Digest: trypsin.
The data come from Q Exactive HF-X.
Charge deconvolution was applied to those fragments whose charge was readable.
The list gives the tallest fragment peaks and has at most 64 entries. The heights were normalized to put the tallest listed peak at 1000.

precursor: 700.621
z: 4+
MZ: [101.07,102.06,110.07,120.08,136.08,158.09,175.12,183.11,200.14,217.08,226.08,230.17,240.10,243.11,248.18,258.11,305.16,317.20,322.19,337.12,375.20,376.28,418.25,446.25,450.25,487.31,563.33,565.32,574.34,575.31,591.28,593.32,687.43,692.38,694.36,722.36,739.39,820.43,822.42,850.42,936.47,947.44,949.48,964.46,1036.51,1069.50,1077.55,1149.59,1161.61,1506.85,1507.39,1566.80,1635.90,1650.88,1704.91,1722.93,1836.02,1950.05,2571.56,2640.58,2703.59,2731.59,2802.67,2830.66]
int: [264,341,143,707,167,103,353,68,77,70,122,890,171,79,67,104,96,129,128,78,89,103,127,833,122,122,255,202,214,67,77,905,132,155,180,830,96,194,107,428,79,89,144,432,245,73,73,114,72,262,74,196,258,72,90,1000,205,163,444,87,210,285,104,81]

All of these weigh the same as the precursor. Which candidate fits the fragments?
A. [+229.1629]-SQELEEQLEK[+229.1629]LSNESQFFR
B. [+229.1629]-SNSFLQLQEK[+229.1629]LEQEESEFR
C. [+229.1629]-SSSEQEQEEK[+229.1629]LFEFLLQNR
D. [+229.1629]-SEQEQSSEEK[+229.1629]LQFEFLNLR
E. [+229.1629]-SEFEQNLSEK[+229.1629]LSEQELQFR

E - [+229.1629]-SEFEQNLSEK[+229.1629]LSEQELQFR.

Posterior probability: 99%
Assigned peaks:
ion	m/z
imm Q	101.07
imm E	102.06
imm F	120.08
y1-NH3+	158.09
y1+	175.12
int. SE	217.08
intact tag	230.17
int. EQ-H2O	240.10
int. QN	243.11
int. EQ	258.11
y2-NH3+	305.16
b1+	317.20
y2+	322.19
a2+	418.25
b2+	446.25
y3+	450.25
int. EK[+229.1629]	487.31
y4+	563.33
a3+	565.32
int. SEK[+229.1629]	574.34
y9++	575.31
b3+	593.32
int. LSEK[+229.1629]	687.43
y5+	692.38
a4+	694.36
b4+	722.36
y6+	820.43
a5+	822.42
b5+	850.42
a6+	936.47
b6-NH3+	947.44
y7+	949.48
b6+	964.46
y8+	1036.51
b7+	1077.55
y9+	1149.59
y10+	1506.85
y11+	1635.90
b10+	1650.88
y12-H2O+	1704.91
y12+	1722.93
y13+	1836.02
y14+	1950.05